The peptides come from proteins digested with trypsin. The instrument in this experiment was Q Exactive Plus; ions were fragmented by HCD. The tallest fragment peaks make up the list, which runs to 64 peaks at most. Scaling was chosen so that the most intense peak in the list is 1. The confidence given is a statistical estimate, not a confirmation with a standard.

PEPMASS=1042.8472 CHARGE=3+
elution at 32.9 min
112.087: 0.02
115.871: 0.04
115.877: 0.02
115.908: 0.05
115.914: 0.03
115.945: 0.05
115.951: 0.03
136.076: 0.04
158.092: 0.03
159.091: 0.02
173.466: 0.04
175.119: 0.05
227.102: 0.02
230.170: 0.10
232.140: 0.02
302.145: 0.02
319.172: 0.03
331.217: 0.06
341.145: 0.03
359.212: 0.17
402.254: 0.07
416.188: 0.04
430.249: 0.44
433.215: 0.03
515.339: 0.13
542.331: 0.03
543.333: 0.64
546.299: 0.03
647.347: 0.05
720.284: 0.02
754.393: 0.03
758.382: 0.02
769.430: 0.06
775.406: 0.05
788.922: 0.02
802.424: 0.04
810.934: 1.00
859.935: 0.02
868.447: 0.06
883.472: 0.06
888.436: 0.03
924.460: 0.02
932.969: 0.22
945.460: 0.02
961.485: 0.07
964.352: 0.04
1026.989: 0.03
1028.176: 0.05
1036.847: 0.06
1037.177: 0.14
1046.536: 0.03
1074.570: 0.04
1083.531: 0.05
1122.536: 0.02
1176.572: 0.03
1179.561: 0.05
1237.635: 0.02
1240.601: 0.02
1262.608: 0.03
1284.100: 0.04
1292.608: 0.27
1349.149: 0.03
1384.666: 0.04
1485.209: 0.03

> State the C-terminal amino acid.
Arginine [R].

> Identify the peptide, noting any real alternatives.
[TMT6plex]-EAIPENYTDEDIRNYLWQTLNSGR
How sure: 99%
Runners-up: none

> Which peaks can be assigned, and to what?
175.119 y1, 232.140 y2, 319.172 y3, 433.215 y4, 546.299 y5, 647.347 y6, 775.406 y7, 961.485 y8, 1074.570 y9, 1237.635 y10, 754.393 y12 2+, 810.934 y13 2+, 868.447 y14 2+, 932.969 y15 2+, 1122.536 y18 2+, 1179.561 y19 2+, 1292.608 y21 2+, 1349.149 y22 2+, 1384.666 y23 2+, 359.212 b1, 430.249 b2, 543.333 b3, 769.430 b5, 883.472 b6, 1046.536 b7, 1262.608 b9, 888.436 b13 2+, 945.460 b14 2+, 1026.989 b15 2+, 1083.531 b16 2+, 1176.572 b17 2+, 1240.601 b18 2+, 158.092 y1-NH3, 302.145 y3-NH3, 416.188 y4-NH3, 758.382 y7-NH3, 802.424 y13-NH3 2+, 859.935 y14-NH3 2+, 924.460 y15-NH3 2+, 1284.100 y21-NH3 2+, 331.217 a1, 402.254 a2, 515.339 a3, 1036.847 precursor-H2O 3+, 1037.177 precursor-NH3 3+, 227.102 int(PE), 341.145 int(PEN), 720.284 int(PENYTD), 112.087 imm R-NH3, 136.076 imm Y, 159.091 imm W, 230.170 tag ion

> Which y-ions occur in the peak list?
y1, y2, y3, y4, y5, y6, y7, y8, y9, y10, y12, y13, y14, y15, y18, y19, y21, y22 and y23.

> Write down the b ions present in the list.
b1, b2, b3, b5, b6, b7, b9, b13, b14, b15, b16, b17 and b18.

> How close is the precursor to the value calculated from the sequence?
Computed m/z 1042.8492, giving -1.9 ppm error.

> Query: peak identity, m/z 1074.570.
The peak at m/z 1074.570 belongs to y9, i.e. the last 9 residues (LWQTLNSGR), charge 1+.